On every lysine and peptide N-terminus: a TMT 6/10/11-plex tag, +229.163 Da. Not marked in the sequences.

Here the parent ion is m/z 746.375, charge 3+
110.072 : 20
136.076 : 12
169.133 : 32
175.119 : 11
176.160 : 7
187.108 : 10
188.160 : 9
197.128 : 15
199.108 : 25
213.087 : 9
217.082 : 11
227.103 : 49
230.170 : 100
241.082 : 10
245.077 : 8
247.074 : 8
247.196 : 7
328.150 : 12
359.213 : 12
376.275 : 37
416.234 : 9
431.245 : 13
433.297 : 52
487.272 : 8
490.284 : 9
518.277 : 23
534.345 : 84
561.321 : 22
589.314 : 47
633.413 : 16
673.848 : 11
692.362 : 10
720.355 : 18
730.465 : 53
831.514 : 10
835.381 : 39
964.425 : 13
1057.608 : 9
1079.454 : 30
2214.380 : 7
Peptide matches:
1. SNSAMDEDTPETPVTGK: 0.99
Mods: only the fixed ones; Monoisotopic mass: 2236.0935 Da; Matched intensity: 84%; Bonds covered: 14 of 16; Precursor neutral mass: 2236.103 Da
Fragment assignments:
169.133: internal PV-CO
197.128: internal PV
199.108: internal TP
217.082: internal DT
227.103: internal PE
230.170: tag ion
245.077: internal DE
247.074: internal MD
328.150: internal TPE
376.275: y1
431.245: b2
433.297: y2
490.284: a3
518.277: b3
534.345: y3
561.321: a4
589.314: b4
633.413: y4
692.362: a5
720.355: b5
730.465: y5
831.514: y6
835.381: b6
964.425: b7
1057.608: y8
1079.454: b8

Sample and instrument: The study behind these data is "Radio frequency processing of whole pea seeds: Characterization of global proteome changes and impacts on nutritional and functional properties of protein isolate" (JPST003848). The sample analysed here came from Lathyrus oleraceus subsp. oleraceus. Yellow pea seeds were treated with radio frequency processing and the protein isolate was analysed by TMT-labelled global proteomics. Runs are fractions of two TMT plexes; the mixed conditions are labelled within each run. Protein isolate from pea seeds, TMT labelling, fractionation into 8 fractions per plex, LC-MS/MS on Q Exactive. Conditions of this sample: material: seed protein isolate. Digestion was done with trypsin. The instrument was Q Exactive, and the fragmentation method was HCD.